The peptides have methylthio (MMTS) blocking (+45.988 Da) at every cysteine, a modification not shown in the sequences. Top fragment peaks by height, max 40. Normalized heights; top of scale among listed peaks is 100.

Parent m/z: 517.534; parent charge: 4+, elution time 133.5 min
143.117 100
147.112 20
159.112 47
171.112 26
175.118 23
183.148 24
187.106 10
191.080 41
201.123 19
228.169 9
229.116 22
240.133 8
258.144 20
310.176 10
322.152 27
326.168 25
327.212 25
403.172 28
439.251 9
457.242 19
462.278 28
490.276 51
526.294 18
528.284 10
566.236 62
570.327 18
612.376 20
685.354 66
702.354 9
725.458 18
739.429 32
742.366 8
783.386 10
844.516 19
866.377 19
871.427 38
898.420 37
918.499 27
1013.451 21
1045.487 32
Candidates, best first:
- GLSVVKPLDIFDQEHIEK (0.90)
Molecular formula: C94H151N23O29 | Calculated monoisotopic mass: 2066.1048 Da | Share of listed intensity explained: 30% | Bond coverage: 8 of 17 | Species: Saccharomyces cerevisiae | Order not fixed by the main ion series: G1-L2, V4-K6, P7-I10, Q13-E14, H15-E17
Assigned peaks:
143.12,a2
898.42,y7
1045.49,y8
171.11,b2
326.17,int. PLD
258.14,b3
147.11,y1
526.29,y4
783.39,y6
439.25,int. PLDI
742.37,y12++
240.13,b3-H2O

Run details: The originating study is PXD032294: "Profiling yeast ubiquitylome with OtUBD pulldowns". The biological source of the sample is Saccharomyces cerevisiae. The digestion used trypsin. For these measurements the instrument was Q Exactive.